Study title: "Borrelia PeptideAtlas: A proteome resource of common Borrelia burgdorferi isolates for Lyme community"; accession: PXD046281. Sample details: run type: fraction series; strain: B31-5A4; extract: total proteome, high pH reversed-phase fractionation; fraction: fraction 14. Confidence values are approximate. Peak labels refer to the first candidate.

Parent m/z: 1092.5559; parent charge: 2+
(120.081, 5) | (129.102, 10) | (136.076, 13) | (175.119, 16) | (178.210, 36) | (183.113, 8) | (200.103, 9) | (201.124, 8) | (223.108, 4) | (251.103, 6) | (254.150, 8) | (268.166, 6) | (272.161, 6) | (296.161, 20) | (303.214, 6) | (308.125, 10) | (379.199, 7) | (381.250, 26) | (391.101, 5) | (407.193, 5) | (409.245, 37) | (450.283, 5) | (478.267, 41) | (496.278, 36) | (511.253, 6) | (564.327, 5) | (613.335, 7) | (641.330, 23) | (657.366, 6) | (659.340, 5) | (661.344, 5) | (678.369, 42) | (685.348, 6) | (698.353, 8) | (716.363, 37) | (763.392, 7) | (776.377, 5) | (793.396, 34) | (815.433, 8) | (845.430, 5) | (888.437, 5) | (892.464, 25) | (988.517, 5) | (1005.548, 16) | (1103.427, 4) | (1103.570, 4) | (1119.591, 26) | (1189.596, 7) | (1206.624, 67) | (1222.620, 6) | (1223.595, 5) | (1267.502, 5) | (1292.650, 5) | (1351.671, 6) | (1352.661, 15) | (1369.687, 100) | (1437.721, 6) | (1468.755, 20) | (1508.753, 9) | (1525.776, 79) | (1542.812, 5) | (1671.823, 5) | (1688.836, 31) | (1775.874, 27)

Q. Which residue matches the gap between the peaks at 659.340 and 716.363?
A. Spacing 57.023 -> glycine (G), residue mass 57.021.

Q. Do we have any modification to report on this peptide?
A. Yes (cyclisation to pyroglutamate on the N-terminus).

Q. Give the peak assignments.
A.
y1 +R	175.119
y2 +K	303.214
y3 +F	450.283
y4 +N	564.327
y5 +N	678.369
y6 +D	793.396
y7 +V	892.464
y8 +L	1005.548
y9 +N	1119.591
y10 +S	1206.624
y11 +Y	1369.687
y11(2+)	685.348
y12 +V	1468.755
y13 +G	1525.776
y13(2+)	763.392
y14 +Y	1688.836
y15 +S	1775.874
y15(2+)	888.437
b3 +(-18.01)-ELA	296.161
b4 +L	409.245
b5 +S	496.278
b6 +Y	659.340
b7 +G	716.363
b8 +V	815.433
b12	1292.650
y5-NH3	661.344
y6-NH3	776.377
y8-NH3	988.517
y10-NH3	1189.596
y11-H2O	1351.671
y11-NH3	1352.661
y13-NH3	1508.753
y14-NH3	1671.823
b5-H2O	478.267
b6-H2O	641.330
b7-H2O	698.353
a3	268.166
a4	381.250
LS-H2O internal	183.113
LS internal	201.124
SY-CO internal	223.108
SY internal	251.103
ALS-H2O internal	254.150
ALS internal	272.161
SYG internal	308.125
SYGV internal	407.193
immonium F	120.081
immonium Y	136.076

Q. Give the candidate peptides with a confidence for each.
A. (-18.01)-ELALSYGVYSNLVDNNFKR
Match probability: 99%
Close rivals: none close